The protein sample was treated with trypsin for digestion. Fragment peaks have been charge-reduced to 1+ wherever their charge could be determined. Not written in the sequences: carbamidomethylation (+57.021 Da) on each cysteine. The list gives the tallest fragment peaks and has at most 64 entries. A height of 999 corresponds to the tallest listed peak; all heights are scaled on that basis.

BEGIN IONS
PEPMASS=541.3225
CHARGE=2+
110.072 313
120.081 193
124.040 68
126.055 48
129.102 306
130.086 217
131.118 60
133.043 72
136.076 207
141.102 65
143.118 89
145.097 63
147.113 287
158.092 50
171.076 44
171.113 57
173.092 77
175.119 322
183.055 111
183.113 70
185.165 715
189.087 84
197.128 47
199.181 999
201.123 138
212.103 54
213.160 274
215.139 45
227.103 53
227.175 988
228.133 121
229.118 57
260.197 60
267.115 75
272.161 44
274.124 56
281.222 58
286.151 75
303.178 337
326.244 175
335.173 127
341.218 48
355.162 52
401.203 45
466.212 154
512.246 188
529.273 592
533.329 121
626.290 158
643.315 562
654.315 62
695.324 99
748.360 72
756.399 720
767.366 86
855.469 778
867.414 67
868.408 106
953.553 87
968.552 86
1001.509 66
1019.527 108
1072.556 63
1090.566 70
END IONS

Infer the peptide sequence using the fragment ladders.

The precursor ion (m/z 541.3225, charge 2+) has a neutral mass of 1080.630 Da.

y-ion ladder, read starting at the C-terminus, from H2O plus a proton (19.018):
y1 175.119: +156.101 = R
y2 303.178: +128.059 = Q
y4 529.273: +226.095 = possibly E + P (order not shown)
y5 643.315: +114.042 = N
y6 756.399: +113.084 = L/I
y7 855.469: +99.070 = V
y8 968.552: +113.083 = L/I
Last y -> MH+ (whole peptide): 113.09 = L/I

b ladder (N-terminus first), start = proton (1.007):
b2 227.175: +226.168 = tentatively L/I + L/I
b3 326.244: +99.069 = V

That gives LLVLN[gap 226.095]QR; these steps do not settle the rest. Each L may be isoleucine.

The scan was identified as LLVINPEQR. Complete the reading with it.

Gap 226.095 -> PE (226.095)
Calculated mass 1080.629 Da; observed 1080.630 Da.

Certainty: 99%
Peak annotations:
mz,ion
158.092,y1-NH3
175.119,y1
185.165,int(LV-CO)
199.181,a2
212.103,int(NP)
213.160,int(LV)
227.103,int(PE)
227.175,b2
228.133,int(IN)
286.151,y2-NH3
303.178,y2
326.244,b3
355.162,int(PEQ)
512.246,y4-NH3
529.273,y4
626.290,y5-NH3
643.315,y5
756.399,y6
855.469,y7
968.552,y8